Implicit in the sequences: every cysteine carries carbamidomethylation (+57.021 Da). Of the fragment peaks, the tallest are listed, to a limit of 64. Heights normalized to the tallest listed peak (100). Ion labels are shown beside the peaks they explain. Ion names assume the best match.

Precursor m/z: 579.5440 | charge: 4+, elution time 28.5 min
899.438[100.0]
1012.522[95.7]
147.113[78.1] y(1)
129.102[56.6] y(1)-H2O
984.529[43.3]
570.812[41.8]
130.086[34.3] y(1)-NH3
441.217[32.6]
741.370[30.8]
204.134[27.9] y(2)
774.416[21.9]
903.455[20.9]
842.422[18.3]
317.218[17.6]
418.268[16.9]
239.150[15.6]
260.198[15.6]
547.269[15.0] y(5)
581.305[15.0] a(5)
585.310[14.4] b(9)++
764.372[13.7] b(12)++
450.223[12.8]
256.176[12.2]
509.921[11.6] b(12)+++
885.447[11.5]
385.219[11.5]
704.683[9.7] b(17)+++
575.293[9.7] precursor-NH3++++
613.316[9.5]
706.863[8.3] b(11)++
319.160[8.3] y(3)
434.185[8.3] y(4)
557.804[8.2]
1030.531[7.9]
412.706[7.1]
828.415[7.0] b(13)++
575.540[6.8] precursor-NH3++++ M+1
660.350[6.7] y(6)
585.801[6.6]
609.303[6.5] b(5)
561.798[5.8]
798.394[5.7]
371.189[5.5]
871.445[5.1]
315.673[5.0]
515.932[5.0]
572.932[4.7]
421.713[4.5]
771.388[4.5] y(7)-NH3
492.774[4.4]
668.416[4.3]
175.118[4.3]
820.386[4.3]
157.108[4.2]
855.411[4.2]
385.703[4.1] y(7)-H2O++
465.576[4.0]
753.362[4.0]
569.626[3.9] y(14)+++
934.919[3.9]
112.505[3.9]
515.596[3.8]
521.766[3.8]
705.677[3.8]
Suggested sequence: RPPEEQRLYKDDQLLDDGK (0.99)
Matched intensity: 35%
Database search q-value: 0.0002
Protein: Elongin-B (Elob, P62869)
Location: 37-55
Residues whose order the peaks leave open: R1-E5, Q6-Y9, K10-D11

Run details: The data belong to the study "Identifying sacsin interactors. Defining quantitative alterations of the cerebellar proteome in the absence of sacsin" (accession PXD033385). The study covers Homo sapiens and Mus musculus. Conditions of this sample: strain: C57BL/6; material: cerebellum; genotype: wild type; extract: whole tissue lysate (8 M urea); method: Orbitrap Exploris 480. The digestion used trypsin. The experiment used HCD for fragmentation.